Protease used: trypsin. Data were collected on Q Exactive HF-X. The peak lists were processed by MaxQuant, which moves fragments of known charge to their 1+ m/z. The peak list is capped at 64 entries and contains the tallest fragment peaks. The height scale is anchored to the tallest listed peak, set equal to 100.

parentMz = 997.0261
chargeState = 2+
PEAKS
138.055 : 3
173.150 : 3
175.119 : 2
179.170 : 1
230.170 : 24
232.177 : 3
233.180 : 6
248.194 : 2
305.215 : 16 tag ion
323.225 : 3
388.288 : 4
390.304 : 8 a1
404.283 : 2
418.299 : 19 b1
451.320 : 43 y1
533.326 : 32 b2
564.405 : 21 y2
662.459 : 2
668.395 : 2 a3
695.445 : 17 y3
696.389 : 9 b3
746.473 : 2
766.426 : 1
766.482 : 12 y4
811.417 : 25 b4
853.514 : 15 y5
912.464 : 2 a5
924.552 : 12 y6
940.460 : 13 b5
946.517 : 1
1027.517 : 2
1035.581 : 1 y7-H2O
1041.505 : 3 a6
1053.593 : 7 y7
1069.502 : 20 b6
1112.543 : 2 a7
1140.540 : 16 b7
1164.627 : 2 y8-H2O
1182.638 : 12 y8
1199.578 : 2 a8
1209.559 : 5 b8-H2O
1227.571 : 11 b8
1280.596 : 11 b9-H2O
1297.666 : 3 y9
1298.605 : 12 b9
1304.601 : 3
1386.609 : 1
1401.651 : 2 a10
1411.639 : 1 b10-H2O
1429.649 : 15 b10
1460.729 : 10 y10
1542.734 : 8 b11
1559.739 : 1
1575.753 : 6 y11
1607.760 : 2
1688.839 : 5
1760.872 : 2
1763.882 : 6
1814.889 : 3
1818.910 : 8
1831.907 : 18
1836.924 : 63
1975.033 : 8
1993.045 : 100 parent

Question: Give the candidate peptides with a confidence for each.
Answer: [TMTpro]-LDYDEEASAMLK[TMTpro] - near certain, 99%

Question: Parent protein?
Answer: Hsc70-interacting protein (ST13, A0A9F2R6N5), residues 210 to 221.

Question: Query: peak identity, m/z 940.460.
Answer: mz=940.460; ion=b5; description=the first 5 residues (LDYDE), charge 1+

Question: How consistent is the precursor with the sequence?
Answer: Compared with the calculated m/z (997.0258), the error amounts to +0.3 ppm.

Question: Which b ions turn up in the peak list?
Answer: b1, b2, b3, b4, b5, b6, b7, b8, b9, b10 and b11.